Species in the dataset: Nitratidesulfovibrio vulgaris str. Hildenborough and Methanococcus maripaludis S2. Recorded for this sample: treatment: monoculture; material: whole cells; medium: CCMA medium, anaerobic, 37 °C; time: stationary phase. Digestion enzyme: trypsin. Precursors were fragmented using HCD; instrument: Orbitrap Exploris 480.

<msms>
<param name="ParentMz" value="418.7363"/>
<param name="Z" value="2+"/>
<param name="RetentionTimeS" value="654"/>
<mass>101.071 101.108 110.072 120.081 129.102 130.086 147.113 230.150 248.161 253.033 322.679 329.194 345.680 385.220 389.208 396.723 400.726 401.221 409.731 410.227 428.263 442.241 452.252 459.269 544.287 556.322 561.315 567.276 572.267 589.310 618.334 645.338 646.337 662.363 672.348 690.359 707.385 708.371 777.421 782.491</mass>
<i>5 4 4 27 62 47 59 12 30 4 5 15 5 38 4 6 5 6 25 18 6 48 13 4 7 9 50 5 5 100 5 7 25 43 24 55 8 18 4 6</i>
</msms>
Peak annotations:
mz,ion
147.113,y1 +K
248.161,y2 +T
452.252,y4 +GF
567.276,y5 +D
385.220,b3 +RID
442.241,b4 +G
589.310,b5 +F
690.359,b6 +T
345.680,b6 2+
129.102,y1-H2O
130.086,y1-NH3
230.150,y2-H2O
672.348,b6-H2O
561.315,a5
662.363,a6
409.731,precursor-H2O 2+
410.227,precursor-NH3 2+
101.108,K immonium
120.081,F immonium
Rank 1: RIDGFTK, 0.99
Mods: none
Molecular formula: C37H61N11O11
Explained intensity: 81%
Bonds covered: 5 of 6
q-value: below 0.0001
Species: Methanococcus maripaludis
Observed mass: 835.458 Da
Order not shown by the fragments: R1-I2